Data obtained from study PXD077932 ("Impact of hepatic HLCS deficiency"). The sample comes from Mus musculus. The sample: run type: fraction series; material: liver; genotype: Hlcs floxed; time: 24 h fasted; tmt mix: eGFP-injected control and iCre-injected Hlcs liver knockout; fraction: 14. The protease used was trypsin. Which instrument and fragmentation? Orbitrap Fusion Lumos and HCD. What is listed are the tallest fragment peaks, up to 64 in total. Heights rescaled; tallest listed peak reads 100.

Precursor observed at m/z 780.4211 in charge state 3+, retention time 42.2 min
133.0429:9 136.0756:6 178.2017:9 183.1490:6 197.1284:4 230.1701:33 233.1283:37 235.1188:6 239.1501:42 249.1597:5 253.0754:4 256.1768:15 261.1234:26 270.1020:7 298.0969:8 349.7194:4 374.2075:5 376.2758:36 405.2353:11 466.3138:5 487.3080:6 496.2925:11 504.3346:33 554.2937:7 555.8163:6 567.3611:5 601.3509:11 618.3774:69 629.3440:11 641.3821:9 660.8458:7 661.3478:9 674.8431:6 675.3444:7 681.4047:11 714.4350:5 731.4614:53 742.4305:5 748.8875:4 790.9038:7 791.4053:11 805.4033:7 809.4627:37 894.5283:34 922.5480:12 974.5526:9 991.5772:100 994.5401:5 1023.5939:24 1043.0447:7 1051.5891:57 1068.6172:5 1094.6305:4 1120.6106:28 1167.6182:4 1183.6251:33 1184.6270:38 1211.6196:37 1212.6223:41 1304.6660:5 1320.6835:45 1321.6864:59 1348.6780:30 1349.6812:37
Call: VRPITNQIEC(+57.02)HPYLNQK(+229.16) [99%]
Modifications: carbamidomethylation on C10 and a TMT 6/10/11-plex tag on K17
Molecular formula: C100[13C]4H168N29[15N]O29S
Share of listed intensity explained: 86%
Identified fragments:
133.0429 9 imm. C(cam)
136.0756 6 imm. Y
178.2017 9 ?
183.1490 6 ?
197.1284 4 ?
230.1701 33 tag ion
233.1283 37 internal PY-CO
235.1188 6 internal HP
239.1501 42 b2-NH3
249.1597 5 ?
253.0754 4 ?
256.1768 15 b2
261.1234 26 internal PY
270.1020 7 internal C(+57.02)H-CO
298.0969 8 internal C(+57.02)H
349.7194 4 ?
374.2075 5 internal PYL
376.2758 36 y1
405.2353 11 b7^2+
466.3138 5 b4
487.3080 6 y2-NH3
496.2925 11 y6^2+
504.3346 33 y2
554.2937 7 internal PITNQ
555.8163 6 ?
567.3611 5 b5
601.3509 11 y3-NH3
618.3774 69 y3
629.3440 11 ?
641.3821 9 ?
660.8458 7 ?
661.3478 9 ?
674.8431 6 b11^2+
675.3444 7 b11^2+ M+1
681.4047 11 b6
714.4350 5 y4-NH3
731.4614 53 y4
742.4305 5 ?
748.8875 4 ?
790.9038 7 ?
791.4053 11 ?
805.4033 7 ?
809.4627 37 b7
894.5283 34 y5
922.5480 12 b8
974.5526 9 y6-NH3
991.5772 100 y6
994.5401 5 ?
1023.5939 24 a9
1043.0447 7 ?
1051.5891 57 b9
1068.6172 5 ?
1094.6305 4 ?
1120.6106 28 ?
1167.6182 4 ?
1183.6251 33 a10
1184.6270 38 a10 M+1
1211.6196 37 b10
1212.6223 41 b10 M+1
1304.6660 5 ?
1320.6835 45 a11
1321.6864 59 a11 M+1
1348.6780 30 b11
1349.6812 37 b11 M+1